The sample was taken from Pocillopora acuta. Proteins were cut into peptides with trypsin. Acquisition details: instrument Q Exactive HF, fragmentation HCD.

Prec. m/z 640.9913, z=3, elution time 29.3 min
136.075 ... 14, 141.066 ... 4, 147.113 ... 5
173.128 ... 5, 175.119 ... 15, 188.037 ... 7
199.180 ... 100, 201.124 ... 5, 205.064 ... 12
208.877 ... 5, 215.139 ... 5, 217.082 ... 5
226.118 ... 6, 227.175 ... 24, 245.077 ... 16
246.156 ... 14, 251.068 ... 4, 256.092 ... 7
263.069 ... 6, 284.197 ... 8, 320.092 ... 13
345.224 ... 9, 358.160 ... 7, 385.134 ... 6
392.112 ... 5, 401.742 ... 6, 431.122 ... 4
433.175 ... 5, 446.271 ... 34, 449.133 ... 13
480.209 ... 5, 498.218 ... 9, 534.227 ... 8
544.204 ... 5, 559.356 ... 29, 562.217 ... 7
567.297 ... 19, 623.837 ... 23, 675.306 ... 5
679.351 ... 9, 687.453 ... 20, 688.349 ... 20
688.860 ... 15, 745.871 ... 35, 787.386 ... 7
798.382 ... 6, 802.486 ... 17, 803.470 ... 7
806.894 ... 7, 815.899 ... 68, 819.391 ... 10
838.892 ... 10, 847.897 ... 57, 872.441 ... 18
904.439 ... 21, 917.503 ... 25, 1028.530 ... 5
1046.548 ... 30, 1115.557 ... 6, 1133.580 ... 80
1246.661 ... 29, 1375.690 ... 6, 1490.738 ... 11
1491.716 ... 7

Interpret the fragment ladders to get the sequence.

Precursor record: m/z 640.9913 | charge 3+ | neutral mass 1919.952 Da.

y series (read from the C-terminus; start 19.018, water plus a proton):
y1 175.119: +156.101 = R
y2 246.156: +71.037 = A
y3 345.224: +99.068 = V
y4 446.271: +101.047 = T
y5 559.356: +113.085 = L/I
y6 687.453: +128.097 = K
y7 802.486: +115.033 = D
y8 917.503: +115.017 = D
y9 1046.548: +129.045 = E
y10 1133.580: +87.032 = S
y11 1246.661: +113.081 = L/I
y13 1490.738: +244.077 = a gap that fits D + E, or M(+15.99) + P (order open)
Last y ion to MH+: 430.22 = an unresolved gap

The b ions, taken from the N-terminus, build up from a proton (1.007):
b2 227.175: +226.168 = possibly L/I + L/I
b3 284.197: +57.022 = G
b? 675.306: +391.109 = an unresolved gap

Given the precursor mass, the b ion at 284.197 and the y ion at 1490.738 break bonds that are 147.03 apart: M(+15.99)

Combined: <226.168>GM[Oxidation]<244.077>LSEDDKLTVAR. These steps give only the mass of each gap. Each L may be isoleucine.

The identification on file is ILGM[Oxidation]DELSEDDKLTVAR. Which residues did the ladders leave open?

IL weighs 226.168, for the gap of 226.168.
DE weighs 244.070, for the gap of 244.077.
Whole peptide: calculated 1919.951 Da, measured 1919.952.

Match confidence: very strong
Fragment ions: internal-LS-28 at 173.128; y1 at 175.119; a2 at 199.180; internal-LS at 201.124; internal-GM[Oxidation] at 205.064; internal-LT at 215.139; internal-SE at 217.082; b2 at 227.175; internal-DE at 245.077; y2 at 246.156; internal-M[Oxidation]D at 263.069; b3 at 284.197; internal-GM[Oxidation]D at 320.092; y3 at 345.224; internal-DEL at 358.160; internal-M[Oxidation]DE at 392.112; y7^2 at 401.742; internal-LGM[Oxidation]D at 433.175; y4 at 446.271; internal-GM[Oxidation]DE at 449.133; y5 at 559.356; y10^2 at 567.297; y11^2 at 623.837; b6 at 675.306; y12-18^2 at 679.351; y6 at 687.453; y12^2 at 688.349; y13^2 at 745.871; y14-64^2 at 787.386; y7 at 802.486; y15-64^2 at 815.899; y14^2 at 819.391; y15-18^2 at 838.892; y15^2 at 847.897; y16-64^2 at 872.441; y16^2 at 904.439; y8 at 917.503; y9-18 at 1028.530; y9 at 1046.548; y10-18 at 1115.557; y10 at 1133.580; y11 at 1246.661; y13 at 1490.738